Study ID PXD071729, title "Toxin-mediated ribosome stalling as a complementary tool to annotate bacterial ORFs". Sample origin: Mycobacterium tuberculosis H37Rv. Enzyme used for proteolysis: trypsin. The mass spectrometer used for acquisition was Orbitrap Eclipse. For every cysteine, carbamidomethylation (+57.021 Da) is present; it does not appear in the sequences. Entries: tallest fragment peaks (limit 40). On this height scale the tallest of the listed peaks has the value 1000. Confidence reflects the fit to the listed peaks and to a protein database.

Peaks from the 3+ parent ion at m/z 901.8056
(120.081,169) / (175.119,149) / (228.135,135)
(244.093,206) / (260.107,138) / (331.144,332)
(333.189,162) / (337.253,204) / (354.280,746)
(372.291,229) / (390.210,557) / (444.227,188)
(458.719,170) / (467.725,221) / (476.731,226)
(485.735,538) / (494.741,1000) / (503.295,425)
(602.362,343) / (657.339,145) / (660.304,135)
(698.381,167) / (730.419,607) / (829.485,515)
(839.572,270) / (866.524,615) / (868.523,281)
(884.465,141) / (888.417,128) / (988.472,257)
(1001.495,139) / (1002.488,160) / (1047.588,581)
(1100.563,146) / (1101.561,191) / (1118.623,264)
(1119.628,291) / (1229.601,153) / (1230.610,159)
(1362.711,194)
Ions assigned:
m/z 175.119: y1 +R
m/z 333.189: y3 +SA
m/z 390.210: y4 +G
m/z 503.295: y5 +L
m/z 602.362: y6 +V
m/z 730.419: y7 +Q
m/z 829.485: y8 +V
m/z 1047.588: y10 +FA
m/z 1118.623: y11 +A
m/z 260.107: b3 +AGM
m/z 331.144: b4 +A
m/z 444.227: b5 +I
m/z 660.304: b7 +TD
m/z 888.417: b9 +ID
m/z 1001.495: b10 +L
m/z 1100.563: b11 +V
m/z 1229.601: b12 +E
m/z 228.135: int IN
m/z 244.093: int NE
m/z 120.081: imm(F)
m/z 1101.561: b11+i
m/z 1119.628: y11+i
m/z 1230.610: b12+i
Peptide candidates:
#1 AGMAITDIDLVEINEAFAVQVLGSAR (confident)
PTMs: none | Elemental formula: C118H195N31O39S | Monoisotopic mass: 2702.3949 Da | Explained intensity: 52% | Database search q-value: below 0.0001 | From protein: Probable beta-ketoacyl CoA thiolase FadA3 (fadA3, O53422) | Protein's organism: Mycobacterium tuberculosis